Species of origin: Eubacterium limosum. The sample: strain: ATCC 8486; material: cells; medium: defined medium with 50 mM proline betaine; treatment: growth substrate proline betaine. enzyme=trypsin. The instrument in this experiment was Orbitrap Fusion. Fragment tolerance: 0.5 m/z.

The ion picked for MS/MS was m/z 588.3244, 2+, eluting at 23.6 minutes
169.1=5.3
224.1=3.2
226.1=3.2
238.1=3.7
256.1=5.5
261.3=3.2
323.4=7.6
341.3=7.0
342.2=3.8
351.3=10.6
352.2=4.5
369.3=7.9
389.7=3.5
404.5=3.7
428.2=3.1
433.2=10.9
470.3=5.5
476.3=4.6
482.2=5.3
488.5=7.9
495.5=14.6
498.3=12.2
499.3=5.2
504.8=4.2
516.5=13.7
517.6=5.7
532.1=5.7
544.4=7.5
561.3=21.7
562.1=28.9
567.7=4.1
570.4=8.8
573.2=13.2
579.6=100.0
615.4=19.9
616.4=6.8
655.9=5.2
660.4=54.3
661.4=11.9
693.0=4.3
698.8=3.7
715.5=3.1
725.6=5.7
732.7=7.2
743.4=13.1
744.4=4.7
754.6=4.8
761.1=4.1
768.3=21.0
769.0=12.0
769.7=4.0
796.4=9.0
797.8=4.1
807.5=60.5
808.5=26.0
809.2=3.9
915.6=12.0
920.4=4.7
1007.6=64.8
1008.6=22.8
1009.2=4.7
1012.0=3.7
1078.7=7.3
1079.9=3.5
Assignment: PASLFVQTANK (0.99)
PTMs: none | Bond coverage: 8 of 10 | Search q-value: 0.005 | Measured neutral mass: 1174.634 Da
Fragment assignments: b2 at 169.1; b3-H2O at 238.1; b3 at 256.1; y2 at 261.3; a4 at 341.3; b4-H2O at 351.3; b4 at 369.3; y4 at 433.2; y9-H2O²⁺ at 495.5; b5-H2O at 498.3; b5-H2O isotope at 499.3; b5 at 516.5; b5 isotope at 517.6; y5-NH3 at 544.4; y5 at 561.3; precursor-H2O²⁺ at 579.6; b6 at 615.4; b6 isotope at 616.4; y6 at 660.4; y6 isotope at 661.4; b7 at 743.4; b7 isotope at 744.4; y7 at 807.5; y7 isotope at 808.5; b9 at 915.6; y9 at 1007.6; y9 isotope at 1008.6; y10 at 1078.7